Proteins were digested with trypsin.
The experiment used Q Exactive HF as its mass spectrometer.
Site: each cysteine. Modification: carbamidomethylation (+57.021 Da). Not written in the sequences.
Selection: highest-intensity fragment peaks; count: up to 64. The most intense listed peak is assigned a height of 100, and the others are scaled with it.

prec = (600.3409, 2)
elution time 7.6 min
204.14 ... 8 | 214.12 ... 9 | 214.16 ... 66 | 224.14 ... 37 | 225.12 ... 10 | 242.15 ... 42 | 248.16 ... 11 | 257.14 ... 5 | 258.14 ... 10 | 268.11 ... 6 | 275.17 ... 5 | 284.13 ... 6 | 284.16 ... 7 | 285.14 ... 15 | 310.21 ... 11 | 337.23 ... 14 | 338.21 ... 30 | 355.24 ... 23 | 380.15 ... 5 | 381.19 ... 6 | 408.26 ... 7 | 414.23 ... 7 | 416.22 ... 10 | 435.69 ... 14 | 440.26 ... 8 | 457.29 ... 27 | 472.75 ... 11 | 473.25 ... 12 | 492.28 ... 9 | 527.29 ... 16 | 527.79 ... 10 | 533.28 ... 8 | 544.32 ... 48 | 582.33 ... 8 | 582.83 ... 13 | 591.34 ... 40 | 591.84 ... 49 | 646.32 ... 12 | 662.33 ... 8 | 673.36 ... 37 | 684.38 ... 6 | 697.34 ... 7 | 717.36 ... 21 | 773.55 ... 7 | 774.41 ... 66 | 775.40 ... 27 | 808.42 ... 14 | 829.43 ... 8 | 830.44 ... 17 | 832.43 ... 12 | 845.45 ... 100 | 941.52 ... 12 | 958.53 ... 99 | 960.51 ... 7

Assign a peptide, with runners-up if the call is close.
QLIATESPGRK
Match confidence: secure

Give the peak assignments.
y_4 at 457.29, y_5 at 544.32, y_6 at 673.36, y_7 at 774.41, y_8 at 845.45, y_9 at 958.53, b_2 at 242.15, b_3 at 355.24, b_10++ at 527.29, y_4-NH3 at 440.26, b_2-H2O at 224.14, b_2-NH3 at 225.12, b_3-H2O at 337.23, b_3-NH3 at 338.21, b_4-H2O at 408.26, a_2 at 214.16, prec-H2O++ at 591.34

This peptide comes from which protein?
Peptidoglycan-recognition protein (LOC113515510, A0ABM3MXF7), residues 162 to 172; number of other genes with the same peptide: 1.

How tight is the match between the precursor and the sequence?
The theoretical value, m/z 600.3408, yields a relative error of +0.2 ppm.

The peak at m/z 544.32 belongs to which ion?
Assignment for m/z 544.32: y_5, i.e. the last 5 residues (SPGRK), charge 1+.